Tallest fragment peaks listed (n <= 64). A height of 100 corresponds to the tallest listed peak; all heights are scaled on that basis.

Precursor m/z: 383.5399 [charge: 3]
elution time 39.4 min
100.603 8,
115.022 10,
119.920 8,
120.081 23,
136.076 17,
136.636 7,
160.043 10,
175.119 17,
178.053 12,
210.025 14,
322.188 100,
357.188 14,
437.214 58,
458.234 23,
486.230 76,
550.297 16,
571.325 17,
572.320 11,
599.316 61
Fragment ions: 175.119 y1 +R; 322.188 y2 +F; 437.214 y3 +D; 550.297 y4 +I; 357.188 b3 +ARE; 486.230 b4 +E; 599.316 b5 +L; 458.234 a4; 120.081 immonium F
Peptide call: AREELIDFR
Match confidence: 99%
PTMs: none | Calculated monoisotopic mass: 1147.5986 Da | Explained intensity: 77% | Backbone bonds with an ion: 6 of 8 | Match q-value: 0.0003 | Order not fixed by the main ion series: A1-E3

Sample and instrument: The peptides come from proteins digested with trypsin. The instrument was Q Exactive, and the fragmentation method was HCD.